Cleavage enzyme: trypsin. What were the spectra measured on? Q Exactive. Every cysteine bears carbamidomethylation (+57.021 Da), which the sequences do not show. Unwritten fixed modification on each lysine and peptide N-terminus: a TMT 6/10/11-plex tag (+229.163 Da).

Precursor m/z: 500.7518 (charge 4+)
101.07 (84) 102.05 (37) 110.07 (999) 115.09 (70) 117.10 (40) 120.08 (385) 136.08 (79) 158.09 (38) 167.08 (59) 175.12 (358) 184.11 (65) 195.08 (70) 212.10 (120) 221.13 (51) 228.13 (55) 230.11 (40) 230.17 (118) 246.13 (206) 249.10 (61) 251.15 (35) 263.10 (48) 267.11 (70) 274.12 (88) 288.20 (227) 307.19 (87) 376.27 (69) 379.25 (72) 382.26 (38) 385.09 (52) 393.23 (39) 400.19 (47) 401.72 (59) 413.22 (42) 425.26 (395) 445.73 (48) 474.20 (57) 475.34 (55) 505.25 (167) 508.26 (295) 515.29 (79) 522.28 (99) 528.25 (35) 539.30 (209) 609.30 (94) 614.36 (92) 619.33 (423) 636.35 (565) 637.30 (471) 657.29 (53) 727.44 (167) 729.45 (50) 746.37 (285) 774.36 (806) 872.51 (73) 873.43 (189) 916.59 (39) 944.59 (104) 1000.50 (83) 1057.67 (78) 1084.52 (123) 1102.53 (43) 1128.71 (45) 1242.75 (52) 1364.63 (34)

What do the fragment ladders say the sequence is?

Neutral mass 1998.978 Da (precursor m/z 500.7518, 4+).

Reading from the C-terminal end, the y series starts at water plus a proton (19.018):
y1 175.12: +156.10 = R
y2 288.20: +113.08 = L/I
y3 425.26: +137.06 = H
y4 539.30: +114.04 = N
y5 636.35: +97.05 = P
Remainder from the last y ion to MH+: 1363.64 = unidentified residues

From a start of one proton (1.007), the b ions read from the N-terminal end:
b1 393.23: +392.22 = Y with the terminal +229.16
b2 508.26: +115.03 = D
b3 637.30: +129.04 = E
b4 774.36: +137.06 = H
b5 873.43: +99.07 = V
b7 1102.53: +229.10 = a mass that would fit Q + T
b9 1364.63: +262.10 = a mass that would fit D + F, or M + M

The steps fix YDEHV<229.10><262.10>PNHLR, where a mass stands for residues that they leave open. Read L as L or I.

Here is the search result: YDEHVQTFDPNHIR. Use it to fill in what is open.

229.10 = QT (calculated 229.106)
262.10 = FD (calculated 262.095)
The peptide's calculated mass is 1998.975 Da.

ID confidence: 99%
Assigned peaks: 110.07 [imm H] | 774.36 [b4] | 636.35 [y5] | 637.30 [b3] | 619.33 [y5-NH3] | 425.26 [y3] | 120.08 [imm F] | 175.12 [y1] | 508.26 [b2] | 746.37 [a4] | 288.20 [y2] | 539.30 [y4] | 873.43 [b5] | 1084.52 [b7-H2O] | 212.10 [internal-PN] | 230.17 [cleaved tag] | 522.28 [y4-NH3] | 101.07 [imm Q] | 1000.50 [precursor 2+] | 136.08 [imm Y] | 267.11 [internal-EH] | 184.11 [internal-PN-CO] | 249.10 [internal-EH-H2O] | 474.20 [internal-FDPN] | 228.13 [internal-VQ] | 263.10 [internal-FD] | 1102.53 [b7] | 230.11 [internal-QT] | 393.23 [b1] | 158.09 [y1-NH3] | 102.05 [imm E] | 251.15 [internal-HI] | 1364.63 [b9]